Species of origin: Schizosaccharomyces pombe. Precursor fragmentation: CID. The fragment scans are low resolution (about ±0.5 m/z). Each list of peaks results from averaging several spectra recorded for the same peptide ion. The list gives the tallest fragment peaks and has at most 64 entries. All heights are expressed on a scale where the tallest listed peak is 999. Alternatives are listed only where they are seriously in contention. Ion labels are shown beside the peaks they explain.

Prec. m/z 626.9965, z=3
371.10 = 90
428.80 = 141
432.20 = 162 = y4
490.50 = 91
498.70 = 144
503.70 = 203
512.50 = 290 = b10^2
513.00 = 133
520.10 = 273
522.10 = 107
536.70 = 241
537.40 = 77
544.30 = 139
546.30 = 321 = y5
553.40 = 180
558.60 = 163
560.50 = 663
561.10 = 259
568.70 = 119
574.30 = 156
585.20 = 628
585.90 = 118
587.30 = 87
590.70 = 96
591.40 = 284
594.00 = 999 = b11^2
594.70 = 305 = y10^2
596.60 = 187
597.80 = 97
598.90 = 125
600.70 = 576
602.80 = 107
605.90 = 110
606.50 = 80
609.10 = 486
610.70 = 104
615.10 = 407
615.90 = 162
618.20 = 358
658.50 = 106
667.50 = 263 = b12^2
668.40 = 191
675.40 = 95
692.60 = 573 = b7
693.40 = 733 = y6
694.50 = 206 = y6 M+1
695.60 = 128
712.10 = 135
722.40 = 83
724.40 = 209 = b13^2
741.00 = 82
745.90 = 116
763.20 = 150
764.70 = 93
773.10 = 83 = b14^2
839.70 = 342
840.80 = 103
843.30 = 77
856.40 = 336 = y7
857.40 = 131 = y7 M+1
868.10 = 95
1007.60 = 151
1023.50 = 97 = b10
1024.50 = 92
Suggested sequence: ALSHLVAPSFYFNPSTK [0.90]
Modified residues: none; Formula: C89H131N21O24; Calculated mass: 1877.9676 Da; Share of listed intensity explained: 34%; Bonds covered: 6 of 16; From protein: Beige protein homolog 1 (lvs1, Q7LKZ7); Order not fixed by the main ion series: A1-A7, P8-F10, S15-K17